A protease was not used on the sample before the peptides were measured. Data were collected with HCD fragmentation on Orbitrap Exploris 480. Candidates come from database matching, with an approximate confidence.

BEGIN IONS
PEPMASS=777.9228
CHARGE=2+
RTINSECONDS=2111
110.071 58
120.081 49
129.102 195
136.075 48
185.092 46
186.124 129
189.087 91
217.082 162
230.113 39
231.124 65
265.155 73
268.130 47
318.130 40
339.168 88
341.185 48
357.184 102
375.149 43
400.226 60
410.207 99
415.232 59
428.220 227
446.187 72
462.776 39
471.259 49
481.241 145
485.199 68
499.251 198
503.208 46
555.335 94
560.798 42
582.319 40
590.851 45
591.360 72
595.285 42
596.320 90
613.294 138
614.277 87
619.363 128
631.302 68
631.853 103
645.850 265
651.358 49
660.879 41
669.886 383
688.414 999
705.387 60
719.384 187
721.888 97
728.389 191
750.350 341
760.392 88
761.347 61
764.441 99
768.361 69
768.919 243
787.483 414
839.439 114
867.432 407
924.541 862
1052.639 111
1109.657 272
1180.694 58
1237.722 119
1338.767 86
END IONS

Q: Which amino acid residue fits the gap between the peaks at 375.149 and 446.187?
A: The interval measures 71.038 and matches alanine (A), residue mass 71.037.

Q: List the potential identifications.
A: SETGAGKHVPRAVFV (confidence 99%)

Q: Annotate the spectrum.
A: {"110.071": "H immonium", "120.081": "F immonium", "186.124": "int(GK)", "189.087": "a2", "217.082": "b2", "230.113": "int(TGA)", "265.155": "y2", "318.130": "b3", "375.149": "b4", "446.187": "b5", "462.776": "y8^2+", "485.199": "b6-H2O", "503.208": "b6", "555.335": "y10^2+", "560.798": "b11^2+", "590.851": "y11^2+", "591.360": "y5", "596.320": "b12^2+", "613.294": "b7-H2O", "614.277": "b7-NH3", "619.363": "y12^2+", "631.302": "b7", "645.850": "b13^2+", "660.879": "y13-H2O^2+", "669.886": "y13^2+", "688.414": "y6", "719.384": "b14^2+", "750.350": "b8-H2O", "768.361": "b8", "768.919": "prec-H2O^2+", "787.483": "y7", "839.439": "a9", "867.432": "b9", "924.541": "y8", "1052.639": "y9", "1109.657": "y10", "1180.694": "y11", "1237.722": "y12", "1338.767": "y13"}

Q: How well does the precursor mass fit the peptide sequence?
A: The computed m/z is 777.9230; the error is therefore -0.2 ppm.

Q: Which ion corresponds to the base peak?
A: It is y6 at m/z 688.414: the last 6 residues (PRAVFV), charge 1+.

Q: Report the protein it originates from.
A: Tubulin alpha-1A chain (TUBA1A, Q71U36, Homo sapiens), residues 54 to 68 (shared; other genes: 4).

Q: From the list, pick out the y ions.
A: y2, y5, y6, y7, y8, y9, y10, y11, y12 and y13.